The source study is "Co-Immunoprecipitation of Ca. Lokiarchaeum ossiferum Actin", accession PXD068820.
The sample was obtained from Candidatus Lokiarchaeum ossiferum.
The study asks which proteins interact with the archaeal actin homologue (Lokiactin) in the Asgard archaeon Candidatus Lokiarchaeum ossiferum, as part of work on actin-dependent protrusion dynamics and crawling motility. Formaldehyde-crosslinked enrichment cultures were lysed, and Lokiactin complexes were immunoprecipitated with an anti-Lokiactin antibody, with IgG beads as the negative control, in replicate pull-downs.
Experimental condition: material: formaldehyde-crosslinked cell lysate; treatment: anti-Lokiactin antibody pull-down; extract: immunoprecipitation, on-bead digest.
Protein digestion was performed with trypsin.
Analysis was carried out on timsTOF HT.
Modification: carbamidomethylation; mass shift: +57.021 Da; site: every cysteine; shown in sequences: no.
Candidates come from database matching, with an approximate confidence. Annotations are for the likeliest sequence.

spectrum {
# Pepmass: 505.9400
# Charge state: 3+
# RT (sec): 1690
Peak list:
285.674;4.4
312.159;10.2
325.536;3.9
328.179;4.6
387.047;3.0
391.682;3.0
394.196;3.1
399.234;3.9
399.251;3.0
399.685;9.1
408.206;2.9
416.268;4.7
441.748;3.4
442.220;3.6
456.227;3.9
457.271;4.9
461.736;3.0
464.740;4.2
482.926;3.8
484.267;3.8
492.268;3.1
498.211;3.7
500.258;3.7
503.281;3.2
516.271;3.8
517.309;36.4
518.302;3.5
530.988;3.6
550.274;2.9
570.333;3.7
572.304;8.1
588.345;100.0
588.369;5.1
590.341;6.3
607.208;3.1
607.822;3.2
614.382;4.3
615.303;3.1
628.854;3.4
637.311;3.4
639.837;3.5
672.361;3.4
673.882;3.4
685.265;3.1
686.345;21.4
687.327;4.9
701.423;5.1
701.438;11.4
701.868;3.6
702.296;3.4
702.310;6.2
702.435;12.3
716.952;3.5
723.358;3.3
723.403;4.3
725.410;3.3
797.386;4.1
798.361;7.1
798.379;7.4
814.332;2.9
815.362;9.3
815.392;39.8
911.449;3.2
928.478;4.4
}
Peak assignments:
y3+ +QIR 416.268
y4+ +T 517.309
y5+ +A 588.345
y6+ +I 701.438
y9++ +SNE 516.271
y13++ 701.868
b6+ 572.304
b7+ +N 686.345
b8+ +E 815.392
b9+ +I 928.478
b9++ 464.740
b10++ +A 500.258
y3-NH3+ 399.234
y5-H2O+ 570.333
y5-H2O++ 285.674
b8-H2O+ 797.386
b8-NH3+ 798.361
b8-NH3++ 399.685
b9-NH3+ 911.449
b9-NH3++ 456.227
Candidates: {"IKGDASNEIATQIR": "near certain"}
Modified residues: none
Mass error: -4.7 ppm
Share of listed intensity explained: 60%
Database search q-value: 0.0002
Protein match: Transcription regulator TrmB N-terminal domain-containing protein (NEF87_001274, A0ABY6HQY6)
Residues: 657-670
Species: Candidatus Lokiarchaeum
Neutral mass: 1514.798 Da